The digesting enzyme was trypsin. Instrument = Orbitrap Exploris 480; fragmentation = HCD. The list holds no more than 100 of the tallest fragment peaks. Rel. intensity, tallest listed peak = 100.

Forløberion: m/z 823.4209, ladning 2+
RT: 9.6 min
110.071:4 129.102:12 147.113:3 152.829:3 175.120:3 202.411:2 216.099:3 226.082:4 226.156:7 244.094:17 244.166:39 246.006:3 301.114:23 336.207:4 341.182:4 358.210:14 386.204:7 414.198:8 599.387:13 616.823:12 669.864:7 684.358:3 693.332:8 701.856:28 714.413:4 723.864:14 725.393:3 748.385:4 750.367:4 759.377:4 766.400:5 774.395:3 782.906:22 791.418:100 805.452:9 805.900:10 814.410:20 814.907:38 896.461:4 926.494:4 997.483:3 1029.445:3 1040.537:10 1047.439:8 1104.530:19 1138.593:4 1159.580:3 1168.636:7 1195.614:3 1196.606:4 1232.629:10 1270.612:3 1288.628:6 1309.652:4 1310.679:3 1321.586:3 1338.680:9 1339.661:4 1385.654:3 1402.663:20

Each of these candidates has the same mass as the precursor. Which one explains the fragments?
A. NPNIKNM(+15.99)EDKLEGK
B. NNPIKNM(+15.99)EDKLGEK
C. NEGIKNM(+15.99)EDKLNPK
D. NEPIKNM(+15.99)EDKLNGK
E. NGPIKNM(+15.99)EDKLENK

Option C, NEGIKNM(+15.99)EDKLNPK. b and y ions matched in the spectrum: 3 for A, 3 for B, 16 for C, 4 for D and 5 for E.

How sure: 0.99
Peak labels:
791.418 precursor-CH4SO++
244.166 y2
814.907 precursor-NH3++
301.114 b3
814.410 precursor-H2O++
1402.663 b12
1104.530 y9
244.094 b2
358.210 y3
599.387 y5
616.823 y10++
129.102 y1-H2O
1232.629 y10
1040.537 y9-CH4SO
414.198 b4
1047.439 b9
693.332 b12-NH3++
386.204 a4
1168.636 y10-CH4SO
226.156 y2-H2O
1288.628 b11
766.400 y13++
341.182 y3-NH3
750.367 b13++
714.413 y6
226.082 b2-H2O
926.494 y8-CH4SO
1385.654 b12-NH3
1270.612 b11-H2O
216.099 a2
1029.445 b9-H2O
147.113 y1